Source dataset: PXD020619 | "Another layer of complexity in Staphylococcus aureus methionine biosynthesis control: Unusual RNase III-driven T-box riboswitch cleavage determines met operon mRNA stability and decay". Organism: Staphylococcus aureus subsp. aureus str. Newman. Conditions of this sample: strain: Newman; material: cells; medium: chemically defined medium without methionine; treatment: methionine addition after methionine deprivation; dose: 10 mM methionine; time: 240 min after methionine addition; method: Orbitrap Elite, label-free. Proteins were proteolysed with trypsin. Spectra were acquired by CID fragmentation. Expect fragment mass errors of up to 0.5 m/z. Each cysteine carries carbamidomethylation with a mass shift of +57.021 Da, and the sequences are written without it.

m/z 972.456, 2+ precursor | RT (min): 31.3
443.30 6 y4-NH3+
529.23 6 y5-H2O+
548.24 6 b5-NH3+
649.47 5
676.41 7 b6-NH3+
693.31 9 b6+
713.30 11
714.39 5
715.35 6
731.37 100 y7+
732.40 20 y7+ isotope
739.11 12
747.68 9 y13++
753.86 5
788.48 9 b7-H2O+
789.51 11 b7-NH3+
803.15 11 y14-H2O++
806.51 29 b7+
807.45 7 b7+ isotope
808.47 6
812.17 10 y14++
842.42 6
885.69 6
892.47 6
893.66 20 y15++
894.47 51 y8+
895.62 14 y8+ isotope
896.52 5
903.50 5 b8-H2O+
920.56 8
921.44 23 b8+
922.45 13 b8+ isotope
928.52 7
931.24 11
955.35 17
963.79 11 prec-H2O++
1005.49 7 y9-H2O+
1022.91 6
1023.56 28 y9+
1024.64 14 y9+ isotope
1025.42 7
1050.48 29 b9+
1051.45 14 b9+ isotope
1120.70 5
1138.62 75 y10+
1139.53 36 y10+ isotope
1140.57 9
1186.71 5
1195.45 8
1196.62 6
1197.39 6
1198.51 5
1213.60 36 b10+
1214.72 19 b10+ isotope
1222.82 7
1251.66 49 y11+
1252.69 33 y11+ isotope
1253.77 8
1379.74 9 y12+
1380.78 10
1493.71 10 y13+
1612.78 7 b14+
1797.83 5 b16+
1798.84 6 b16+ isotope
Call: ASYENKIDEYPSSQGQK
Estimated confidence: 99%
PTMs: none | Theoretical neutral mass: 1942.8908 Da | Bonds covered: 11 of 16 | Protein: Uncharacterized protein (NWMN_1736, A0A0H3K974) | Position in protein: 140-156 | Measured neutral mass: 1942.897 Da